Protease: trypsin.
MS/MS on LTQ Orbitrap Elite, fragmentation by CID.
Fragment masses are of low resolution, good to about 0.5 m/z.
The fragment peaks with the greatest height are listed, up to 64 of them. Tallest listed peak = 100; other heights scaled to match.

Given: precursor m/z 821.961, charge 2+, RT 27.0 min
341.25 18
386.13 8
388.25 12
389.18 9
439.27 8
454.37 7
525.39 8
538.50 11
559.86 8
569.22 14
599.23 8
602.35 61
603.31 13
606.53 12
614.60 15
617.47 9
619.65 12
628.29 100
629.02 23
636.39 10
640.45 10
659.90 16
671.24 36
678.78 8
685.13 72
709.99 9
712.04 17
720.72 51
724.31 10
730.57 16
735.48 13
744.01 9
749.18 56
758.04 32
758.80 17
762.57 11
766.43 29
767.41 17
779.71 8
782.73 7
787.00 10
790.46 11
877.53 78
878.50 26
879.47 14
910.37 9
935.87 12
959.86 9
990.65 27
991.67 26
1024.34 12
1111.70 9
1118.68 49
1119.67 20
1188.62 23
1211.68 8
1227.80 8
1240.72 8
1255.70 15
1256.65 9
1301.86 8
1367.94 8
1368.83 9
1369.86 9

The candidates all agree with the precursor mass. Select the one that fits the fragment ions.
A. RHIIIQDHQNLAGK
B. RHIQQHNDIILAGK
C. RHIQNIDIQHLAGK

Select C (RHIQNIDIQHLAGK).

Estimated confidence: confident, 99%
Peaks accounted for: 628.29 b(10)^2, 877.53 b(7), 685.13 b(11)^2, 749.18 b(13)^2, 720.72 b(12)^2, 1118.68 b(9), 766.43 y(7), 990.65 b(8), 878.50 b(7) M+1, 1119.67 b(9) M+1, 767.41 y(7) M+1, 1255.70 b(10), 388.25 y(4), 762.57 b(6), 636.39 y(6)-17, 1369.86 b(11) M+1, 744.01 y(13)^2, 1256.65 b(10) M+1, 1368.83 b(11), 525.39 y(5), 559.86 b(9)^2